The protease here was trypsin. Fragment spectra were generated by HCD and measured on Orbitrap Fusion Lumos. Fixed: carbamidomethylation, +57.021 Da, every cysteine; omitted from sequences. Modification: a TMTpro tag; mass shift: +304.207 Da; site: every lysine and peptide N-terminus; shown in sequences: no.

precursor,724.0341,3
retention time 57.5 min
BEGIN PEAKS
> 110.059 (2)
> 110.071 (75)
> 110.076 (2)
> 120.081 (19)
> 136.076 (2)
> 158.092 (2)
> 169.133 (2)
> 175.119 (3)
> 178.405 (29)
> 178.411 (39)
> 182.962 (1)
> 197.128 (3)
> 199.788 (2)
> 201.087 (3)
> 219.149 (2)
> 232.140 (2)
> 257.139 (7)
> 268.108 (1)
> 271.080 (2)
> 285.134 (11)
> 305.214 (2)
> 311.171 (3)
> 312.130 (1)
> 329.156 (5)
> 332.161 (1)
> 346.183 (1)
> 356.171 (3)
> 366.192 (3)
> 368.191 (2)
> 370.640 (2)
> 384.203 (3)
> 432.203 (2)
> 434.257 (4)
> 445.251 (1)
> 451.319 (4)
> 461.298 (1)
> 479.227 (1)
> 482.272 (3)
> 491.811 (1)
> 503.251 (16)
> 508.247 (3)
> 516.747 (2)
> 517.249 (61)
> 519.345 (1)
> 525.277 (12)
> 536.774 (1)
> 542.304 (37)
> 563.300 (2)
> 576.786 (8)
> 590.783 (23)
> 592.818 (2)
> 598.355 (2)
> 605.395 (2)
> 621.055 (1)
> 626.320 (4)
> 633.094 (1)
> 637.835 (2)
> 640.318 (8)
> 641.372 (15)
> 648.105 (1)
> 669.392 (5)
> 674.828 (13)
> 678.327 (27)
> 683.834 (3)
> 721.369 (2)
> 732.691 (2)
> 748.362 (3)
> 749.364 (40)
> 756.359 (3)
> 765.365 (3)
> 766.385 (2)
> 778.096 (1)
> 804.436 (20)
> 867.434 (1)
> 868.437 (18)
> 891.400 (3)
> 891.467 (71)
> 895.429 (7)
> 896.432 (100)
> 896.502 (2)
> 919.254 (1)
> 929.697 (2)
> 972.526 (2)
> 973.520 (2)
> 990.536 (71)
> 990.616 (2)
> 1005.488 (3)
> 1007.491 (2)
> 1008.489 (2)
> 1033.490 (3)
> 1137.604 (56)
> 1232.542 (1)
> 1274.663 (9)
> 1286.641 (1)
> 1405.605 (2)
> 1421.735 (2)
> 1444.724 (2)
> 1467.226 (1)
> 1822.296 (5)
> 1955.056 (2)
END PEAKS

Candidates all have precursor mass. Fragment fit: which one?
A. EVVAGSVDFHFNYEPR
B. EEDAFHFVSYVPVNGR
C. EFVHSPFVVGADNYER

Chosen: B (EEDAFHFVSYVPVNGR). Matches among the b and y ions: 3 for A, 24 for B and 2 for C.

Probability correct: 99%
Peak identities: 110.07 [Imm-H] | 120.08 [Imm-F] | 136.08 [Imm-Y] | 158.09 [y1-NH3] | 169.13 [internal VP-CO] | 175.12 [y1] | 197.13 [internal VP] | 232.14 [y2] | 257.14 [internal FH-CO] | 285.13 [internal FH] | 305.21 [intact tag] | 311.17 [internal PVN] | 329.16 [y3-NH3] | 346.18 [y3] | 356.17 [internal AFH] | 368.19 [internal PVNG] | 384.20 [internal HFV] | 432.20 [internal FHF] | 434.26 [b1] | 445.25 [y4] | 508.25 [b6-H2O++] | 517.25 [b6++] | 525.28 [y5-NH3] | 542.30 [y5] | 563.30 [b2] | 590.78 [b7++] | 637.84 [y11++] | 640.32 [b8++] | 641.37 [y6] | 674.83 [b9-H2O++] | 678.33 [b3] | 683.83 [b9++] | 721.37 [a4] | 749.36 [b4] | 756.36 [b10-H2O++] | 765.37 [b10++] | 804.44 [y7] | 868.44 [a5] | 891.47 [y8] | 896.43 [b5] | 972.53 [y9-H2O] | 990.54 [y9] | 1033.49 [b6] | 1137.60 [y10] | 1274.66 [y11] | 1421.74 [y12]